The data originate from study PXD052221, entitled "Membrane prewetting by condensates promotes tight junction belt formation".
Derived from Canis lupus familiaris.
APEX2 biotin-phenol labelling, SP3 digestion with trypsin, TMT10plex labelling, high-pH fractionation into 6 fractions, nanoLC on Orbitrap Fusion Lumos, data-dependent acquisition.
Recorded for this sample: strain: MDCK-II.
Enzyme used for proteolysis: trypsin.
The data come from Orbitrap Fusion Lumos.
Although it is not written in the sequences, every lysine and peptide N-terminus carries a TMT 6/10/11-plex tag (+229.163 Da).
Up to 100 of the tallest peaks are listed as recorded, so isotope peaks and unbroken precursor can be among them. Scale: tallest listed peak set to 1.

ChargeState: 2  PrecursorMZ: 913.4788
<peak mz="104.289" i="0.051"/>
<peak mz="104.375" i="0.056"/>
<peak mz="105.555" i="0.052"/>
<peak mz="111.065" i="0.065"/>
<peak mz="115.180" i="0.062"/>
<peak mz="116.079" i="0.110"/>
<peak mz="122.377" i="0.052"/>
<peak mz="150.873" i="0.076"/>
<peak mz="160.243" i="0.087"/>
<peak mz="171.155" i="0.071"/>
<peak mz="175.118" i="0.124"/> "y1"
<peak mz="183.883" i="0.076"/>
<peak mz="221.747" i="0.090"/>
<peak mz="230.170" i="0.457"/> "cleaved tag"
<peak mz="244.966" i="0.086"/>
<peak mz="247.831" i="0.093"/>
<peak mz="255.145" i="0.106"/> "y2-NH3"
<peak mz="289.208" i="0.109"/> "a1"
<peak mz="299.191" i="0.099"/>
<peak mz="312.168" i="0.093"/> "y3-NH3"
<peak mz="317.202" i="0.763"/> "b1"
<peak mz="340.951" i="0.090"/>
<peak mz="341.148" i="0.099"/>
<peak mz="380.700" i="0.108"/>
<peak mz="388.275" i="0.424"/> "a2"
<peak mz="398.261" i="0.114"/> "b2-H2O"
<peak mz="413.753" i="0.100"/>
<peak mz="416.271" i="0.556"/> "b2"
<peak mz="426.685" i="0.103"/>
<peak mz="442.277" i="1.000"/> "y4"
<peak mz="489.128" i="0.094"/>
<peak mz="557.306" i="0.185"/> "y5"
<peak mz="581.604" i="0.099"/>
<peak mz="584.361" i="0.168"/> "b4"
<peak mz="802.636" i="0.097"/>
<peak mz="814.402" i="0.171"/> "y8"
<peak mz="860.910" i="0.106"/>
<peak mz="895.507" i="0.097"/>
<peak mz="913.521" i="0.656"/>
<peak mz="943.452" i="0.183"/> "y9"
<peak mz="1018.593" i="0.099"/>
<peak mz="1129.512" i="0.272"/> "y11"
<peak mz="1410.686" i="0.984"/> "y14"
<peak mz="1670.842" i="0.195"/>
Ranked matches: {"SVPALGEEGAEDLGPR": "near certain"}
Mods: only the fixed ones
Precursor error: +0.5 ppm
Matched intensity: 65%
Cleavages seen: 9 of 15
Observed mass: 1824.943 Da